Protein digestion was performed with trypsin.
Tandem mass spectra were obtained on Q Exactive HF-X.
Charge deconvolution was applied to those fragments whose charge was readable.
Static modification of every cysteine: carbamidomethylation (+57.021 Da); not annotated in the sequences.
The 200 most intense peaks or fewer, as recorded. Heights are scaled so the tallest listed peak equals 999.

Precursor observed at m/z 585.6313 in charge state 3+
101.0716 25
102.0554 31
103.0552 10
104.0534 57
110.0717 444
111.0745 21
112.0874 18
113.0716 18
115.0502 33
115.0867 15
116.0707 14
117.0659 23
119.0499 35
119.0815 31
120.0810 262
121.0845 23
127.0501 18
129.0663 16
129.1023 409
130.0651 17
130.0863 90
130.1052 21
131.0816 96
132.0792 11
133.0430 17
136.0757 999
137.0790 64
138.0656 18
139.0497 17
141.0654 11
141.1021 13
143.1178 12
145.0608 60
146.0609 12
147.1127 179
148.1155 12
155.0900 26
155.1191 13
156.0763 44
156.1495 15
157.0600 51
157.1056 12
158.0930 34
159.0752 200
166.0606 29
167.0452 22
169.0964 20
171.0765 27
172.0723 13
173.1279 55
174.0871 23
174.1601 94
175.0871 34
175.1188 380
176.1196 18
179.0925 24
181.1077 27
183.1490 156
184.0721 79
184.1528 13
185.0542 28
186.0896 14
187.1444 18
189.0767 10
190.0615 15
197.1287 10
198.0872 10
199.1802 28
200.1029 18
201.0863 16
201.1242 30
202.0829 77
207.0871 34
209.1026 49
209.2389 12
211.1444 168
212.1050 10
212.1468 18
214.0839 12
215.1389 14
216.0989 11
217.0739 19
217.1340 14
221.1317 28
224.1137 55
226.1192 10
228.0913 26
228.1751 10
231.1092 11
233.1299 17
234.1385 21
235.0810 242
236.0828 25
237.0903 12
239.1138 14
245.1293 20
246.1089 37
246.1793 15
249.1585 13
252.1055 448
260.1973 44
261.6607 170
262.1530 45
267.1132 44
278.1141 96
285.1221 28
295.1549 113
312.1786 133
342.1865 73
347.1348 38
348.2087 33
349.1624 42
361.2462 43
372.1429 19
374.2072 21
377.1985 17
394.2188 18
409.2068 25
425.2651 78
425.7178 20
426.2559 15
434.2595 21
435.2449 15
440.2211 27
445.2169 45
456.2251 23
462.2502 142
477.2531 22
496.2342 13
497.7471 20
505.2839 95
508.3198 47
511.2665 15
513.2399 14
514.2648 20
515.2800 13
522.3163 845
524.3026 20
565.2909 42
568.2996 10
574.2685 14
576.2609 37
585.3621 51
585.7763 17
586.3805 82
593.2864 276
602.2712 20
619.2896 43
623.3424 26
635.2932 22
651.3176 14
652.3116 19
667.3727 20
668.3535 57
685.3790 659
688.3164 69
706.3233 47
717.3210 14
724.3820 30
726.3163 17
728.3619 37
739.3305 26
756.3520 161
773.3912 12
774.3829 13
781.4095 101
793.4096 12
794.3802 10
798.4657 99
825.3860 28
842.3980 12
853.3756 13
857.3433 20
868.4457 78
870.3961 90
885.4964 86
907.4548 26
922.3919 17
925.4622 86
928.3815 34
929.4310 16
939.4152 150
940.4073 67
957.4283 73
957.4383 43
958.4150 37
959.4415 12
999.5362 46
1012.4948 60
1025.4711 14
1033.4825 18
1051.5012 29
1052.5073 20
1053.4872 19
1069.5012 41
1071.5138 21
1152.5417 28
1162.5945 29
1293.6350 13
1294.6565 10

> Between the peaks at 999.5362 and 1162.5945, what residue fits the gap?
The interval measures 163.0583 and matches tyrosine (Y), residue mass 163.0633.

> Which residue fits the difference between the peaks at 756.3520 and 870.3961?
Here the gap is 114.0441, a match for asparagine (N) with its residue mass of 114.0429.

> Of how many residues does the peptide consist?
Length: 14 residues.

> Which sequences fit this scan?
- NHPLMYNSIYPIHR	confident, 99%

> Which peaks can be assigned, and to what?
104.0534 = immonium M | 110.0717 = immonium H | 111.0745 = immonium H 13C | 112.0874 = immonium R-NH3 | 136.0757 = immonium Y | 137.0790 = immonium Y 13C | 158.0930 = y1-NH3 | 173.1279 = internal-SI-CO | 174.0871 = internal-NS-CO | 175.0871 = b3^2 | 175.1188 = y1 | 183.1490 = internal-PL-CO | 184.0721 = internal-NS-H2O | 184.1528 = internal-PL-CO 13C | 201.1242 = internal-SI | 202.0829 = internal-NS | 211.1444 = internal-PL | 212.1468 = internal-PL 13C | 224.1137 = a2 | 235.0810 = b2-NH3 | 236.0828 = b2-NH3 13C | 252.1055 = b2 | 261.6607 = y4^2 | 278.1141 = internal-YN | 295.1549 = y2-NH3 | 312.1786 = y2 | 342.1865 = internal-PLM | 349.1624 = b3 | 374.2072 = internal-IYP | 425.2651 = y3 | 445.2169 = b4-NH3 | 462.2502 = b4 | 505.2839 = y4-NH3 | 511.2665 = internal-YPIH | 522.3163 = y4 | 565.2909 = a5 | 576.2609 = b5-NH3 | 593.2864 = b5 | 619.2896 = internal-PLMYN | 668.3535 = y5-NH3 | 685.3790 = y5 | 706.3233 = internal-PLMYNS | 728.3619 = a6 | 739.3305 = b6-NH3 | 756.3520 = b6 | 798.4657 = y6 | 842.3980 = a7 | 853.3756 = b7-NH3 | 870.3961 = b7 | 885.4964 = y7 | 929.4310 = a8 | 939.4152 = b8-H2O | 940.4073 = b8-NH3 | 957.4283 = b8 | 999.5362 = y8 | 1053.4872 = b9-NH3 | 1162.5945 = y9 | 1293.6350 = y10

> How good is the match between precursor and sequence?
A theoretical m/z of 585.6314 puts the error at -0.1 ppm.

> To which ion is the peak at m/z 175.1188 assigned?
m/z 175.1188 is due to y1, that is, the last residue (R), charge 1+.